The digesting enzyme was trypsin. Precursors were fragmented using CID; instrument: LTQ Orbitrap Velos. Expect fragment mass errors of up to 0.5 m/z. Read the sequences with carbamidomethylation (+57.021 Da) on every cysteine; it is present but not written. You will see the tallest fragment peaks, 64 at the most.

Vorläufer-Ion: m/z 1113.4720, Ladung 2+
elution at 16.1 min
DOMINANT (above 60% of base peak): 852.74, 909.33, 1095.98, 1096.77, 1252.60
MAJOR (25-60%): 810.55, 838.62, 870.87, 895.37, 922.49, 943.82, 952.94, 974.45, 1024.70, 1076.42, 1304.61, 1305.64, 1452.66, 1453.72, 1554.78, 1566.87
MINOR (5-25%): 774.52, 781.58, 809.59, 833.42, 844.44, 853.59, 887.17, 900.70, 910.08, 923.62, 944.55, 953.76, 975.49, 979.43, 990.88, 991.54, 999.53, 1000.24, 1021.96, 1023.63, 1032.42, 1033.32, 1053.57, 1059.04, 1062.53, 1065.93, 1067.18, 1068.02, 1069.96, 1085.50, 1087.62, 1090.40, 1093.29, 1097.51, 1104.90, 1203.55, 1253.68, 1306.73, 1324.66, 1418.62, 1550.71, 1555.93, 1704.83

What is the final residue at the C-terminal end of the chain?
G (glycine).

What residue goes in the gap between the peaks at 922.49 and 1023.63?
The separation is 101.14, consistent with threonine (T) at residue mass 101.05.

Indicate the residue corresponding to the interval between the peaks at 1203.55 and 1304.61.
Gap: 101.06 | Match: threonine (T) | Residue mass: 101.05

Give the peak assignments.
y7 774.52
y9 974.45
y11 1203.55
y12 1304.61
y14 1554.78
y18^2 999.53
b8 922.49
b9 1023.63
b11 1252.60
b13 1452.66
b8 13C 923.62
y9 13C 975.49
b11 13C 1253.68
y12 13C 1305.64
b13 13C 1453.72
y14 13C 1555.93

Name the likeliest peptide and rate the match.
VEEEGQHITNDAENHISCSG (near certain)